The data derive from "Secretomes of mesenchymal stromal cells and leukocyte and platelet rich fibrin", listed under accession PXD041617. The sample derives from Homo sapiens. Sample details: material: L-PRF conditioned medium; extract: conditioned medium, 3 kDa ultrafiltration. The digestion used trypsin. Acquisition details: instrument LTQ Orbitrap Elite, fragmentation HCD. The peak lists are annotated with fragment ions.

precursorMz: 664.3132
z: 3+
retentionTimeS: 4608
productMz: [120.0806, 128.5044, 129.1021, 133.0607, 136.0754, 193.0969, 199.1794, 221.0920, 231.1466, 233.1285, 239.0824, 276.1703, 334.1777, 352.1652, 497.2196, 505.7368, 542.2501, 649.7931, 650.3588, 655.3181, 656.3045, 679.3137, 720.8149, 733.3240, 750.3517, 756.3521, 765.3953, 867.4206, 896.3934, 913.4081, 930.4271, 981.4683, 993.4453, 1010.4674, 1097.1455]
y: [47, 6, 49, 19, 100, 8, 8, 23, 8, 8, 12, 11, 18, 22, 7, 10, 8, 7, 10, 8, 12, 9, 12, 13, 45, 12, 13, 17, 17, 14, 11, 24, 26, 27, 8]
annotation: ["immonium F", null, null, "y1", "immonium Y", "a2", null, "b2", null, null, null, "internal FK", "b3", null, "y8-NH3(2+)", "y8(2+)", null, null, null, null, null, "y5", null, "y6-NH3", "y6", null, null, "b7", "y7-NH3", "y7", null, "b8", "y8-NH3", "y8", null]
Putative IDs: {"YGLFKEENPYARFENN": "99%"}
Elemental formula: C91H127N23O28; Theoretical neutral mass: 1989.9221 Da; Precursor mass error: -2.2 ppm; Bonds covered: 8 of 15; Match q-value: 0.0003; Protein: Pituitary tumor-transforming gene 1 protein-interacting protein (PTTG1IP, P53801); Protein positions: 165-180; Protein's organism: Homo sapiens; Neutral mass: 1989.918 Da; Order taken from the database: Y1-G2, F4-E7, R12-N15